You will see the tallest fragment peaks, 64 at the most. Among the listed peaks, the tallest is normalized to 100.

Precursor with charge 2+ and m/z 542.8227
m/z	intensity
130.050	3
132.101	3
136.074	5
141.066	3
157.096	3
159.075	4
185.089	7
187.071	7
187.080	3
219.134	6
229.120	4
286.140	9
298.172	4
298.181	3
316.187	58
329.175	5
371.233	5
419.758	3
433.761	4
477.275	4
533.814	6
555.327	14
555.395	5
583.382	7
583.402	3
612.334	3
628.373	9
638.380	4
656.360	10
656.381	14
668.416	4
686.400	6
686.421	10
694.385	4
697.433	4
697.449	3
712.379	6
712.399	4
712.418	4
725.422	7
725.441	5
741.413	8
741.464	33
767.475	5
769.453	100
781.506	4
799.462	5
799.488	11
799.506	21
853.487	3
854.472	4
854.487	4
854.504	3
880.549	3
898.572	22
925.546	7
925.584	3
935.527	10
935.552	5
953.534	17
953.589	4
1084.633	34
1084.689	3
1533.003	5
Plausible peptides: {"GEVIRTLPSL": 0.99}
Modified residues: none
Molecular formula: C48H85N13O15
Mass error: +1.9 ppm
Matched intensity: 69%
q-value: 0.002
From protein: Phosphatidylinositol 3,4,5-trisphosphate 5-phosphatase 1 (INPP5D, Q92835)
Position in protein: 222-231
Neutral mass: 1083.631 Da
Peaks accounted for:
- b7, 769.453
- y3, 316.187
- parent, 1084.633
- a7, 741.464
- y8, 898.572
- y7, 799.506
- b9, 953.534
- b5, 555.327
- b6, 656.381
- y6, 686.421
- b9-H2O, 935.527
- b3, 286.140
- b2, 187.071
- a9, 925.546
- parent-H2O^2+, 533.814
- y2, 219.134
- b8^2+, 433.761
- a2, 159.075
- y6-H2O, 668.416
- b9^2+, 477.275
- internal EV, 229.120
- y3-H2O, 298.172
- y7-H2O, 781.506
- y8-H2O, 880.549
- y1, 132.101

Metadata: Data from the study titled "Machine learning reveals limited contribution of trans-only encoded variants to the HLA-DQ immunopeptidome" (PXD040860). The sample is from Homo sapiens. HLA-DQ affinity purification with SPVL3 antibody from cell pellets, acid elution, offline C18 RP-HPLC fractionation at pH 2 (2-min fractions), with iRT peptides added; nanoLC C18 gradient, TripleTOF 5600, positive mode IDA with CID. The sample: run type: fraction series; strain: IHW09084; material: HLA-homozygous B lymphoblastoid cells; medium: RPMI with 15% fetal bovine serum and sodium pyruvate; extract: HLA-DQ-bound peptides (SPVL3 antibody affinity eluate); fraction: RP-HPLC fraction 22. No protease was used to prepare these peptides. MS instrument: TripleTOF 5600.